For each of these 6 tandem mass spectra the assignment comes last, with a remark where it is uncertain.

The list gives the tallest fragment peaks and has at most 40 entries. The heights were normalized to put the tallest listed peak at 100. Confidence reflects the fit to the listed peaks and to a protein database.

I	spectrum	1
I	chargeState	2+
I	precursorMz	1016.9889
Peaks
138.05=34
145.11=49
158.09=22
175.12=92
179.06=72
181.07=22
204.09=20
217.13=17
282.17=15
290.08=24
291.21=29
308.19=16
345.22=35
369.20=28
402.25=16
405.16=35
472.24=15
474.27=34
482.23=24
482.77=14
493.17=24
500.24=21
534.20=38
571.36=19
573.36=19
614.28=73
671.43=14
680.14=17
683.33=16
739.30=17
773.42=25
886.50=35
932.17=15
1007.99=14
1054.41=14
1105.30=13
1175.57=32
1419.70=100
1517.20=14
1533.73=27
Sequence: [iTRAQ4plex]-HSMNPFC[Carbamidomethyl]EIAVEEAVR 0.99
Identified fragments:
| m/z | ion |
|---|---|
| 145.11 | whole tag |
| 158.09 | y1-NH3 |
| 175.12 | y1 |
| 282.17 | b1 |
| 290.08 | int(C[Carbamidomethyl]E) |
| 345.22 | y3 |
| 369.20 | b2 |
| 405.16 | int(PFC[Carbamidomethyl]) |
| 472.24 | a3 |
| 474.27 | y4 |
| 482.23 | b3-H2O |
| 500.24 | b3 |
| 534.20 | int(PFC[Carbamidomethyl]E) |
| 614.28 | b4 |
| 773.42 | y7 |
| 886.50 | y8 |
| 1007.99 | precursor-H2O²⁺ |
| 1175.57 | y10 |
| 1419.70 | y12 |
| 1533.73 | y13 |

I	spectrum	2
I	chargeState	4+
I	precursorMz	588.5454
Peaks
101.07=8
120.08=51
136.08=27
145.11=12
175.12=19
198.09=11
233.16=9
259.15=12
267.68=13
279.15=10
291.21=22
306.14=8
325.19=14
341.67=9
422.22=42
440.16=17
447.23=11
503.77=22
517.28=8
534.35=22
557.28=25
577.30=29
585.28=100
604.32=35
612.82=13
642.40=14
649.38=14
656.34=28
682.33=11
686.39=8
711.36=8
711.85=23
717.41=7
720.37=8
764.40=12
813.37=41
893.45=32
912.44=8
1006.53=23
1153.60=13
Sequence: [iTRAQ4plex]-NYYPMVQSAFIEDDK[iTRAQ4plex]SR 0.99
Identified fragments:
| m/z | ion |
|---|---|
| 101.07 | imm Q |
| 120.08 | imm F |
| 136.08 | imm Y |
| 145.11 | whole tag |
| 175.12 | y1 |
| 259.15 | b1 |
| 267.68 | y3²⁺ |
| 306.14 | int(SAF) |
| 325.19 | y4²⁺ |
| 422.22 | b2 |
| 447.23 | y6²⁺ |
| 503.77 | y7²⁺ |
| 534.35 | y3 |
| 557.28 | y13³⁺ |
| 577.30 | y8²⁺ |
| 585.28 | b3 |
| 612.82 | y9²⁺ |
| 649.38 | y4 |
| 656.34 | y10²⁺ |
| 682.33 | b4 |
| 711.36 | y11-H2O²⁺ |
| 711.85 | y11-NH3²⁺ |
| 720.37 | y11²⁺ |
| 764.40 | y5 |
| 813.37 | b5 |
| 893.45 | y6 |
| 912.44 | b6 |
| 1006.53 | y7 |
| 1153.60 | y8 |

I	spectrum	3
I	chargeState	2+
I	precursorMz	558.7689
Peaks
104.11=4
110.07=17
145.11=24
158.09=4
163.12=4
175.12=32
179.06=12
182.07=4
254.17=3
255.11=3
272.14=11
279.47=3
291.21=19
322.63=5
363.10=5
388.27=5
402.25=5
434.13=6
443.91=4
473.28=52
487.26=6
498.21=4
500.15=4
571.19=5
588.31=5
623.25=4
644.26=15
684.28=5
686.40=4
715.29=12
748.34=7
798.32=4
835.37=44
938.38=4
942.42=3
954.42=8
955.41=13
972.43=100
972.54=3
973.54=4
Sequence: [iTRAQ4plex]-HSC[Carbamidomethyl]DALNR 0.99
Identified fragments:
| m/z | ion |
|---|---|
| 110.07 | imm H |
| 145.11 | whole tag |
| 158.09 | y1-NH3 |
| 175.12 | y1 |
| 254.17 | a1 |
| 272.14 | y2-NH3 |
| 322.63 | b4²⁺ |
| 363.10 | int(SC[Carbamidomethyl]D) |
| 402.25 | y3 |
| 434.13 | int(SC[Carbamidomethyl]DA) |
| 473.28 | y4 |
| 588.31 | y5 |
| 644.26 | b4 |
| 715.29 | b5 |
| 748.34 | y6 |
| 835.37 | y7 |
| 942.42 | b7 |

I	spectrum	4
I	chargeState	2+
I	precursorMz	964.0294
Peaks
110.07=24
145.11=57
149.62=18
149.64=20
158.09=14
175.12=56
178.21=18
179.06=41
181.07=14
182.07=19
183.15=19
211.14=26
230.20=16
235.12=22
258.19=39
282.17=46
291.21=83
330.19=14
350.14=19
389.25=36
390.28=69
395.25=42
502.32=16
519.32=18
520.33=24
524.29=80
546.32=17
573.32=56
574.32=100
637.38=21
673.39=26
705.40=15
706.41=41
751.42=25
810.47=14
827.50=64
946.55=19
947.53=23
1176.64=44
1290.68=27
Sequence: [iTRAQ4plex]-HLEINPDHPIVETLR 0.99
Identified fragments:
| m/z | ion |
|---|---|
| 110.07 | imm H |
| 145.11 | whole tag |
| 158.09 | y1-NH3 |
| 175.12 | y1 |
| 282.17 | b1 |
| 350.14 | int(PDH) |
| 389.25 | y3 |
| 395.25 | b2 |
| 524.29 | b3 |
| 637.38 | b4 |
| 751.42 | b5 |
| 810.47 | y7-NH3 |
| 827.50 | y7 |
| 946.55 | y8-H2O |
| 947.53 | y8-NH3 |
| 1176.64 | y10 |
| 1290.68 | y11 |

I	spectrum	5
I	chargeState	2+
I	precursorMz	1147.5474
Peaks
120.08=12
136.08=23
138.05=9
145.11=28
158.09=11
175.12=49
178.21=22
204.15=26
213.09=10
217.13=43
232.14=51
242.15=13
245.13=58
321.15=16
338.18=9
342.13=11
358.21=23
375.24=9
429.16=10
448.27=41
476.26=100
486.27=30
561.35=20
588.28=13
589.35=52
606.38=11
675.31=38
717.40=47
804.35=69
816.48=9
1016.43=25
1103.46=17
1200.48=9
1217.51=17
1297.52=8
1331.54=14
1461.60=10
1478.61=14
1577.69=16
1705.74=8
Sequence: [iTRAQ4plex]-SPFLQVFNNSPDESSYYR 0.99
Identified fragments:
| m/z | ion |
|---|---|
| 120.08 | imm F |
| 136.08 | imm Y |
| 145.11 | whole tag |
| 158.09 | y1-NH3 |
| 175.12 | y1 |
| 204.15 | a1 |
| 213.09 | int(PD) |
| 217.13 | int(PF-CO) |
| 232.14 | b1 |
| 242.15 | int(LQ) |
| 245.13 | int(PF) |
| 321.15 | y2-NH3 |
| 338.18 | y2 |
| 342.13 | int(PDE) |
| 358.21 | int(PFL) |
| 429.16 | int(SPDE) |
| 448.27 | a3 |
| 476.26 | b3 |
| 486.27 | int(PFLQ) |
| 561.35 | a4 |
| 588.28 | y4 |
| 589.35 | b4 |
| 675.31 | y5 |
| 717.40 | b5 |
| 804.35 | y6 |
| 816.48 | b6 |
| 1016.43 | y8 |
| 1103.46 | y9 |
| 1200.48 | y10-NH3 |
| 1217.51 | y10 |
| 1331.54 | y11 |
| 1461.60 | y12-NH3 |
| 1478.61 | y12 |
| 1577.69 | y13 |
| 1705.74 | y14 |

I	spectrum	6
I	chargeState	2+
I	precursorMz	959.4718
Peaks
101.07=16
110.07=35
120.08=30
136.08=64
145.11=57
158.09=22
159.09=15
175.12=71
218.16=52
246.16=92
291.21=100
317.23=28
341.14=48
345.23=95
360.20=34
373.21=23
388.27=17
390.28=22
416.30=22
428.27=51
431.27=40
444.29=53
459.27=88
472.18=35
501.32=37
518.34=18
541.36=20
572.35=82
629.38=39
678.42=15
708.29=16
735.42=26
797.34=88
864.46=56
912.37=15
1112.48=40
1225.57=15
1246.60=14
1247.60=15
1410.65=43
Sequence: [iTRAQ4plex]-TVVGQITVDM[Oxidation]MYGGMR 0.45; alternatively [iTRAQ4plex]-TVVGQITVDMM[Oxidation]YGGMR 0.35; alternatively [iTRAQ4plex]-TVVGQITVDMMYGGM[Oxidation]R 0.10
The fragments leave the site open.
Identified fragments under the best match:
| m/z | ion |
|---|---|
| 101.07 | imm Q |
| 136.08 | imm Y |
| 145.11 | whole tag |
| 158.09 | y1-NH3 |
| 175.12 | y1 |
| 218.16 | a1 |
| 246.16 | b1 |
| 317.23 | a2 |
| 345.23 | b2 |
| 416.30 | a3 |
| 444.29 | b3 |
| 501.32 | b4 |
| 629.38 | b5 |
| 797.34 | y7-CH4SO |
| 912.37 | y8-CH4SO |
| 1225.57 | y11-CH4SO |
| 1410.65 | y13-CH4SO |

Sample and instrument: Source organism: Mus musculus. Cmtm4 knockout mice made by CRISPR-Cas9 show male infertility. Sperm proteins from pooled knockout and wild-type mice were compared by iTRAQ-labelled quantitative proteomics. The proteins were cleaved with trypsin. Run on Q Exactive.